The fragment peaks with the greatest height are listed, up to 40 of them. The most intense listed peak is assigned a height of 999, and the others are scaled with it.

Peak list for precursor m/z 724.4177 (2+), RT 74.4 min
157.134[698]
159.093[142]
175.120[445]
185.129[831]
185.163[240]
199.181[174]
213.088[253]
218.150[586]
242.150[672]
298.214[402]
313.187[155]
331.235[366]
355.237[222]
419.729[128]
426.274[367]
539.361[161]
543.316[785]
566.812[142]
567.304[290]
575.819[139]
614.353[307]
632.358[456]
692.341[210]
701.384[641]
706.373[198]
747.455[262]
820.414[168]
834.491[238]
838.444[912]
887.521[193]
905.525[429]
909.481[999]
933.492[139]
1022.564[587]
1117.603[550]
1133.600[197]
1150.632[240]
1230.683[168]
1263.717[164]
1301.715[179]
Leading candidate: ALLQLAHSAPDLAK, confident, 99%
Calculated mass: 1446.8195 Da
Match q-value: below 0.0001
Observed mass: 1446.821 Da
Residues whose order the peaks leave open: A1-L2, P10-D11
Ions assigned: {"a2": 157.134, "b2": 185.129, "internal PD": 213.088, "y2": 218.150, "internal LQ": 242.150, "b3": 298.214, "internal QLA": 313.187, "y3": 331.235, "internal LLQ": 355.237, "y8++": 419.729, "b4": 426.274, "b5": 539.361, "y5": 543.316, "y11-H2O++": 566.812, "y11-NH3++": 567.304, "y11++": 575.819, "y6": 614.353, "y12++": 632.358, "y7": 701.384, "b7": 747.455, "b8": 834.491, "y8": 838.444, "b9-H2O": 887.521, "b9": 905.525, "y9": 909.481, "y10": 1022.564, "b11": 1117.603, "y11-NH3": 1133.600, "y11": 1150.632, "b12": 1230.683, "y12": 1263.717, "b13": 1301.715}

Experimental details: Sample from Bombyx mori. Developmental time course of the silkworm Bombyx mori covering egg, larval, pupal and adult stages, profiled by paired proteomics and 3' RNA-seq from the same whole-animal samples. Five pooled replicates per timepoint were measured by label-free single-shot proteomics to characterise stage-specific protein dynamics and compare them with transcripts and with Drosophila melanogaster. Proteins were subjected to digestion with trypsin. Mass spectrometer Orbitrap Exploris 480, fragmentation HCD.